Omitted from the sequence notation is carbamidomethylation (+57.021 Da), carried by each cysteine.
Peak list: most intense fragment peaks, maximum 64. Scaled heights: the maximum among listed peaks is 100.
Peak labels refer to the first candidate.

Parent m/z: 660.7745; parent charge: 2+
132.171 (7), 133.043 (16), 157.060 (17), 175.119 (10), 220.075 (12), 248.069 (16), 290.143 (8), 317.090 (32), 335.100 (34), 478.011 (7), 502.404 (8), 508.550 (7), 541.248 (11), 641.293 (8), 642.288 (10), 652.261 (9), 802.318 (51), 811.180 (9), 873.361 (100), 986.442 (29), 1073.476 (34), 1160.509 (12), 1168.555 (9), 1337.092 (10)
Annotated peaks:
mz,ion
175.119,y1
290.143,y2
541.248,y4
642.288,y5
802.318,y6
873.361,y7
986.442,y8
1073.476,y9
1160.509,y10
248.069,b2
335.100,b3
317.090,b3-H2O
133.043,a1
220.075,a2
652.261,prec-NH3^2+
Best candidate: CSSLACTNHN[Deamidated]R
Match probability: 85%
Lower-ranked matches: CSSLACTN[Deamidated]HNR (prob. 10%)
Mods: deamidation on N10; Error: -0.2 ppm; Backbone bonds with an ion: 9 of 10

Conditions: Species of origin: Homo sapiens. Sample conditions: fraction: 04. Fragmentation was done with HCD.